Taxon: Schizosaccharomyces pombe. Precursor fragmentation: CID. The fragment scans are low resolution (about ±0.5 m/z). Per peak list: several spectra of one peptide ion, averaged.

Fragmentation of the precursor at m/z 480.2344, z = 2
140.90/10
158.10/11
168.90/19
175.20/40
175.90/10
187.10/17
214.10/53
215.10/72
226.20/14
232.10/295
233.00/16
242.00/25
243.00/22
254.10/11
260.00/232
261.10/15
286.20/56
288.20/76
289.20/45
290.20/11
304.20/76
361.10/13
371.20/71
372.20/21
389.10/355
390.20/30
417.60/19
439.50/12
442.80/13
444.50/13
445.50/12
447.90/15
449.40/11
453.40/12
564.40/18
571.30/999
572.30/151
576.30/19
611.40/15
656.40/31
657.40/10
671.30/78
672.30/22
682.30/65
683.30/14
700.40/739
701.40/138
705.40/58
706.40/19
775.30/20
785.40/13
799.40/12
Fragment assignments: 175.20 is y1 +R, 304.20 is y2 +E, 571.30 is y5 +PGI, 700.40 is y6 +E, 260.00 is b2 +C[Carbamidomethyl]V, 389.10 is b3 +E, 656.40 is b6 +PGI, 682.30 is y6-H2O, 242.00 is b2-H2O, 371.20 is b3-H2O, 232.10 is a2, 372.20 is b3-H2O iso1, 390.20 is b3 iso1, 572.30 is y5 iso1, 657.40 is b6 iso1, 683.30 is y6-H2O iso1, 701.40 is y6 iso1
Interpretation: C[Carbamidomethyl]VEPGIER (confidence 99%)
Elemental formula: C39H66N12O14S | Calculated monoisotopic mass: 958.4542 Da | Protein: GMP synthase [glutamine-hydrolyzing] (gua2, Q9P772) | Order taken from the database: C1-V2, P4-I6